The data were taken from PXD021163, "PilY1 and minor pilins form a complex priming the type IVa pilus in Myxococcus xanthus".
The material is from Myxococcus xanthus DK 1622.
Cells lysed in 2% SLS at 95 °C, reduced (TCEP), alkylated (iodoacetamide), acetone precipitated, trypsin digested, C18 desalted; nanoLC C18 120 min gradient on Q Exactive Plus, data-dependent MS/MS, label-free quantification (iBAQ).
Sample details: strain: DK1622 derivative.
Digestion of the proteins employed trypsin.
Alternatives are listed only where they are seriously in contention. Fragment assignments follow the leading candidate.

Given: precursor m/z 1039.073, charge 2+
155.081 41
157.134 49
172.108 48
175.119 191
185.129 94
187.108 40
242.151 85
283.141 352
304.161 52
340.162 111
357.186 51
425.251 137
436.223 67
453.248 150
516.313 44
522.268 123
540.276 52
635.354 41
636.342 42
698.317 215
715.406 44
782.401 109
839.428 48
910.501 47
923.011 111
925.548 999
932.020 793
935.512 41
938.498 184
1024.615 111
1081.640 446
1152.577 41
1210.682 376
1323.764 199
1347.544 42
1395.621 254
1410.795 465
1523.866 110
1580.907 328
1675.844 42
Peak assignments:
  175.119 y1
  304.161 y2
  516.313 y4
  715.406 y6
  925.548 y8
  1024.615 y9
  1081.640 y10
  1210.682 y11
  1323.764 y12
  1410.795 y13
  1523.866 y14
  1580.907 y15
  932.020 y18(2+)
  1152.577 b12
  923.011 y18-H2O(2+)
  187.108 a2
  155.081 PG internal
  157.134 LA-CO internal
  185.129 LA internal
  242.151 QL internal
  283.141 PGQ internal
  340.162 PGQG internal
  453.248 PGQGL internal
  540.276 PGQGLS internal
Top hit: DVPGQGLSLEGVPLAQLVER (99%)
Chemical formula: C91H153N25O30; Matched intensity: 78%; Cleavages seen: 13 of 19; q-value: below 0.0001